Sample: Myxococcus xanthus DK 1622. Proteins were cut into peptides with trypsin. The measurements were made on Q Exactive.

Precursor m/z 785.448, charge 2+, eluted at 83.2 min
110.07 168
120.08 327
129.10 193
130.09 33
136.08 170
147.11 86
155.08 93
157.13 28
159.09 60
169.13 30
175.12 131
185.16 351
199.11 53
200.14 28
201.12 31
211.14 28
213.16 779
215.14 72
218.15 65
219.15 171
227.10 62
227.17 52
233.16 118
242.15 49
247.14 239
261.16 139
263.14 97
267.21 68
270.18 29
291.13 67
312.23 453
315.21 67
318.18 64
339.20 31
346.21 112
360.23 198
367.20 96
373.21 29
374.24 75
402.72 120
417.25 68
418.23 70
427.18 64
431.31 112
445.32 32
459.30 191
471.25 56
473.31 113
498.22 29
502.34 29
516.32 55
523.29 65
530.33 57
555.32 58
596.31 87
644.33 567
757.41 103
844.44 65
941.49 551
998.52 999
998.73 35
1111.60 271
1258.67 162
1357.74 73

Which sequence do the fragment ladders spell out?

Given a precursor m/z of 785.448 and a charge of 2+, the neutral mass equals 1568.881 Da.

y series, C-terminal residue first, counted from water plus a proton (19.018):
y1 147.11: +128.09 = K
y2 218.15: +71.04 = A
y4 418.23: +200.08 = possibly A + E (order not shown)
y6 644.33: +226.10 = possibly E + P (order not shown)
y7 757.41: +113.08 = L/I
y8 844.44: +87.03 = S
y9 941.49: +97.05 = P
y10 998.52: +57.03 = G
y11 1111.60: +113.08 = L/I
y12 1258.67: +147.07 = F
y13 1357.74: +99.07 = V
Subtracting the last y ion from MH+: 212.15 = possibly L/I + V (order not shown)

Beginning at a proton (1.007), read the b ions from the N-terminus:
b2 213.16: +212.15 = possibly L/I + V (order not shown)
b3 312.23: +99.07 = V
b4 459.30: +147.07 = F

The steps fix [gap 212.15]VFLGPSL[gap 226.10][gap 200.08]AK, where a mass stands for residues that they leave open. L stands for leucine or isoleucine, which have the same mass.

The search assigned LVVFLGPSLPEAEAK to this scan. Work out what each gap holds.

212.15 = LV (calculated 212.152)
226.10 = PE (calculated 226.095)
200.08 = AE (calculated 200.080)
Calculated mass 1568.881 Da; observed 1568.881 Da.

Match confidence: 0.99
Identified fragments: 998.52: y(10), 213.16: b(2), 644.33: y(6), 941.49: y(9), 312.23: b(3), 185.16: a(2), 120.08: Imm-F, 1111.60: y(11), 247.14: internal VF, 360.23: internal VFL, 129.10: y(1)-18, 459.30: b(4), 219.15: internal VF-28, 1258.67: y(12), 261.16: internal FL, 233.16: internal FL-28, 346.21: internal VVF, 757.41: y(7), 155.08: internal GP, 147.11: y(1), 1357.74: y(13), 418.23: y(4), 417.25: internal VFLG, 844.44: y(8), 218.15: y(2), 427.18: internal PEAE, 318.18: internal FLG, 227.10: internal PE, 471.25: y(9)^2, 199.11: internal PE-28, 130.09: y(1)-17, 201.12: y(2)-17, 498.22: internal PEAEA, 200.14: y(2)-18, 211.14: internal LP